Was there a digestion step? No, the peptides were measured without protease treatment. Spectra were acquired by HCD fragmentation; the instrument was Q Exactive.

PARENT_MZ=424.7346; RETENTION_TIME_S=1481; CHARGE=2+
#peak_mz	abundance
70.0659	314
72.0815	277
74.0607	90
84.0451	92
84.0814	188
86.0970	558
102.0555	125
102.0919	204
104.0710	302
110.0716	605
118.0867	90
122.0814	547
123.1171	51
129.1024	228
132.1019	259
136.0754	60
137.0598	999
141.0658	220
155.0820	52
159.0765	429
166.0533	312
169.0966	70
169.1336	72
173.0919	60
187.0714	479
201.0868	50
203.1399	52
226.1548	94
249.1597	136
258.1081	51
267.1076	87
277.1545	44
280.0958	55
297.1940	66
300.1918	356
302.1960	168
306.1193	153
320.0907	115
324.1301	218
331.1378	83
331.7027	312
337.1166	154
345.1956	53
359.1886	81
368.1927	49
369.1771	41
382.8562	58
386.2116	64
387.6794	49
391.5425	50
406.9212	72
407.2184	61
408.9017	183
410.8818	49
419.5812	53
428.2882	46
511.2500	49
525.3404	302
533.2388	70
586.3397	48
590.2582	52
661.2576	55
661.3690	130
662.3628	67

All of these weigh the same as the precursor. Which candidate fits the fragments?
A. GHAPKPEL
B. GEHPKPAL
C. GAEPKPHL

Option: B; peptide: GEHPKPAL.

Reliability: confident, 99%
Labelled peaks: Imm-P (70.0659), Imm-E-H2O (84.0451), Imm-K-NH3 (84.0814), Imm-L/I (86.0970), Imm-E (102.0555), Imm-H (110.0716), y1+ (132.1019), a2+ (159.0765), b2+ (187.0714), y2+ (203.1399), internal KPA (297.1940), y3+ (300.1918), b3-H2O+ (306.1193), b3+ (324.1301), y6++ (331.7027), b7++ (359.1886), y4+ (428.2882), y5+ (525.3404)
Likely co-fragmented peptide: GEAGPVGNM[+15.9949]/2 at m/z 424.18, with y1+ (166.0533), b3+ (258.1081), y2+ (280.0958), y3+ (337.1166), b6+ (511.2500), y5+ (533.2388), y6+ (590.2582)